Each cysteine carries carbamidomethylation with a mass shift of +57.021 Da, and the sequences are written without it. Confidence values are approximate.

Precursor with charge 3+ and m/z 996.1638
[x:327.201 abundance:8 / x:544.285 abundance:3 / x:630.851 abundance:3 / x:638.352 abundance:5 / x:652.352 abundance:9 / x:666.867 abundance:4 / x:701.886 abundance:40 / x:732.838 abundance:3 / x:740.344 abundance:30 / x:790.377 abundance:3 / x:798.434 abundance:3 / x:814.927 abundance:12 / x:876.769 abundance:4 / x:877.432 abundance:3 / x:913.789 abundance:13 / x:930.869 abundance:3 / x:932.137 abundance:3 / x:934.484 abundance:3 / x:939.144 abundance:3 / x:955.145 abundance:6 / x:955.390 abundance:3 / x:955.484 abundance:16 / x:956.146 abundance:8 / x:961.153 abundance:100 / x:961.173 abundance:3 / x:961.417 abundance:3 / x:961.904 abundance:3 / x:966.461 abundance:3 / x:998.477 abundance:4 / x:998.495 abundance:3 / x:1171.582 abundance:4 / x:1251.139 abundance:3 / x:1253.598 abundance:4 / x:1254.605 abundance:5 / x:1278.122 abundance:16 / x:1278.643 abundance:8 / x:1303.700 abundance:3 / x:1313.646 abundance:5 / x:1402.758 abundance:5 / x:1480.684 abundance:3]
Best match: no reliable match
Precursor neutral mass: 2985.470 Da

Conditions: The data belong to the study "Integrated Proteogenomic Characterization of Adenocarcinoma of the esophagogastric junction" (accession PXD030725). The sample was taken from Homo sapiens. The sample: material: esophagogastric junction tissue. Proteolysis: trypsin. The mass spectrometer was autoflex.